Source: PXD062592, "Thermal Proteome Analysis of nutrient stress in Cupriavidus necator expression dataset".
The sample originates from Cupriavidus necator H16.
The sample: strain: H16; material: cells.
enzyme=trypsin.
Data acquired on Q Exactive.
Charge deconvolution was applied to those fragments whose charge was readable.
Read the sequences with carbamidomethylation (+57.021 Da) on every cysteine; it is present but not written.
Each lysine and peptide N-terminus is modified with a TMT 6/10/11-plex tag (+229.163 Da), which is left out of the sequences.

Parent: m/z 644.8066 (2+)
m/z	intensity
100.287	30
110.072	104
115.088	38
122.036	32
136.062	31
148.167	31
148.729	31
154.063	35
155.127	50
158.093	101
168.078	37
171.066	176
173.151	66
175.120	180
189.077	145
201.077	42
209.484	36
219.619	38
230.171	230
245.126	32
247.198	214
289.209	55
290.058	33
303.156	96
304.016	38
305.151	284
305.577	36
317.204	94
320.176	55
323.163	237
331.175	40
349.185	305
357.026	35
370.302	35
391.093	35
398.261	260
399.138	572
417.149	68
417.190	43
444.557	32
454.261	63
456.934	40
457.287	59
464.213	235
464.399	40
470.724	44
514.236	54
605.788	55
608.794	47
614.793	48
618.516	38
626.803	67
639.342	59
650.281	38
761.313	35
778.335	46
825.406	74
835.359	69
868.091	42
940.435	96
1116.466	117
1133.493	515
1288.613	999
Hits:
- SHGQADDSSR (prob. 0.99)
Modified residues: only the fixed ones; Chemical formula: C47[13C]4H82N17[15N]O21; Matched intensity: 43%; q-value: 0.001; Species: Cupriavidus necator; Order not fixed by the main ion series: A5-D6
Assignments: immonium H 110.07, y1-NH3 158.09, y1 175.12, whole tag 230.17, y2-NH3 245.13, a1 289.21, b1 317.20, y3-H2O 331.18, y3 349.19, b2 454.26, y4 464.21, b7^2+ 470.72, b8^2+ 514.24, b4 639.34, y6 650.28, y7-NH3 761.31, y7 778.34, b6 825.41, y8 835.36, b7 940.44, p 1288.61